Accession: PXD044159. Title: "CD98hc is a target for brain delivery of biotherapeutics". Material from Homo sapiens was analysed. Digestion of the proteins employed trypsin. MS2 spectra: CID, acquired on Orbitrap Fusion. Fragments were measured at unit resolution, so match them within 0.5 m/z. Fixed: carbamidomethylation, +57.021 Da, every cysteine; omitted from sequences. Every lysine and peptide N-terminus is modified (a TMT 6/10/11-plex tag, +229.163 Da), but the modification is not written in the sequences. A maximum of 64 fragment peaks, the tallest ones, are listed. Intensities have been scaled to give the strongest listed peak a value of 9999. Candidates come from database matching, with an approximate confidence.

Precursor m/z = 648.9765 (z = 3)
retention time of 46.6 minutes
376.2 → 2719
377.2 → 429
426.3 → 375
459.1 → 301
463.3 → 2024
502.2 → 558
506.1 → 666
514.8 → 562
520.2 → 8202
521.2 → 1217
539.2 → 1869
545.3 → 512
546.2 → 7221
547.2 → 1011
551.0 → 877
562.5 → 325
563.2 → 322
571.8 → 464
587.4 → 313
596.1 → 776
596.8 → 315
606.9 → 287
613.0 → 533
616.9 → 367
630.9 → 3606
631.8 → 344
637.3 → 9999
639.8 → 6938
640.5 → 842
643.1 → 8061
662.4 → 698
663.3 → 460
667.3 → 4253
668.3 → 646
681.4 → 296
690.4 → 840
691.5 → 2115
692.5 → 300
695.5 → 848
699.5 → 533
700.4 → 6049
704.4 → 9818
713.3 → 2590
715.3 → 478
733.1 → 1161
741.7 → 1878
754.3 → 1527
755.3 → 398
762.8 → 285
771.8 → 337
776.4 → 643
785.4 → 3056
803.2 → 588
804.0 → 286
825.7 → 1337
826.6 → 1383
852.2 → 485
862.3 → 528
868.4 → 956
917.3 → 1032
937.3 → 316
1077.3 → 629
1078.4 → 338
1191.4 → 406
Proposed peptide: GCVPCNCNSFGSK
P(correct): 99%
Mods: only the fixed ones; Elemental formula: C74[13C]8H131N21[15N]2O25S3; Theoretical neutral mass: 1943.9058 Da; Precursor mass error: +1.0 ppm; Explained intensity: 72%; Cleavages seen: 9 of 12; Protein: Laminin subunit alpha-2 (LAMA2, P24043); Protein positions: 963-975; Measured neutral mass: 1943.908 Da; Order not fixed by the main ion series: G1-V3, P4-C5
Labelled peaks:
376.2 → 2719 [y_1]
377.2 → 429 [y_1 isotope]
426.3 → 375 [?]
459.1 → 301 [b_6++]
463.3 → 2024 [y_2]
502.2 → 558 [y_3-H2O]
506.1 → 666 [?]
514.8 → 562 [y_7++]
520.2 → 8202 [y_3]
521.2 → 1217 [y_3 isotope]
539.2 → 1869 [b_7++]
545.3 → 512 [?]
546.2 → 7221 [b_3]
547.2 → 1011 [b_3 isotope]
551.0 → 877 [?]
562.5 → 325 [?]
563.2 → 322 [?]
571.8 → 464 [y_8++]
587.4 → 313 [?]
596.1 → 776 [?]
596.8 → 315 [?]
606.9 → 287 [?]
613.0 → 533 [?]
616.9 → 367 [?]
630.9 → 3606 [b_9-H2O++]
631.8 → 344 [?]
637.3 → 9999 [?]
639.8 → 6938 [b_9++]
640.5 → 842 [?]
643.1 → 8061 [precursor-H2O+++]
662.4 → 698 [?]
663.3 → 460 [?]
667.3 → 4253 [y_4]
668.3 → 646 [y_4 isotope]
681.4 → 296 [?]
690.4 → 840 [?]
691.5 → 2115 [?]
692.5 → 300 [?]
695.5 → 848 [?]
699.5 → 533 [?]
700.4 → 6049 [y_10++]
704.4 → 9818 [b_10-H2O++]
713.3 → 2590 [b_10++]
715.3 → 478 [?]
733.1 → 1161 [?]
741.7 → 1878 [b_11++]
754.3 → 1527 [y_5]
755.3 → 398 [y_5 isotope]
762.8 → 285 [?]
771.8 → 337 [?]
776.4 → 643 [?]
785.4 → 3056 [b_12++]
803.2 → 588 [b_5]
804.0 → 286 [?]
825.7 → 1337 [?]
826.6 → 1383 [?]
852.2 → 485 [?]
862.3 → 528 [?]
868.4 → 956 [y_6]
917.3 → 1032 [b_6]
937.3 → 316 [?]
1077.3 → 629 [b_7]
1078.4 → 338 [b_7 isotope]
1191.4 → 406 [b_8]